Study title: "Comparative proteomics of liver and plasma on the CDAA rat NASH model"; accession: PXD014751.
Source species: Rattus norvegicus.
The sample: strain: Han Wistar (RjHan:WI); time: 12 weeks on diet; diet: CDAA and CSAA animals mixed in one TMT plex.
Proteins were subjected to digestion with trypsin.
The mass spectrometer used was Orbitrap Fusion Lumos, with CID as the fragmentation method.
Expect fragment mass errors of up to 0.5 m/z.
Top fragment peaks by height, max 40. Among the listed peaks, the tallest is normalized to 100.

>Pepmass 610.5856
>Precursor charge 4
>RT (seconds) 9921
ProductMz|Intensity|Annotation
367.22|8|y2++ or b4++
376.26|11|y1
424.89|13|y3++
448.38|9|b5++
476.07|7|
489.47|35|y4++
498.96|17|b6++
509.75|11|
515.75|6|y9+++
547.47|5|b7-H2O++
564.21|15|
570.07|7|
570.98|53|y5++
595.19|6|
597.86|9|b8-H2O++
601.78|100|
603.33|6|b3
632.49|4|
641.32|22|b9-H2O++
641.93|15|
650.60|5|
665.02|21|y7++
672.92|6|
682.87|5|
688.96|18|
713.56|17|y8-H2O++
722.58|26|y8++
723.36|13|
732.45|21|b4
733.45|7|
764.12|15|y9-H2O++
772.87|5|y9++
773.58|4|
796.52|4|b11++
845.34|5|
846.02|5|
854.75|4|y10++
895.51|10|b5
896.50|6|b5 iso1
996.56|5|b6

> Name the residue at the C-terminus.
Lysine, symbol K.

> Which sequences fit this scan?
[TMT6plex]-LFLEYTDTSYEDK[TMT6plex]K[TMT6plex] - 99%

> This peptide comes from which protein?
Glutathione S-transferase Mu 2 (Gstm2, P08010), residues 19 to 32; number of other genes with the same peptide: 1.

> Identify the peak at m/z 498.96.
The peak at m/z 498.96 is b6++: the first 6 residues (LFLEYT), charge 2+.

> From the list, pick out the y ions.
y1, y3, y4, y5, y7, y8, y9 and y10.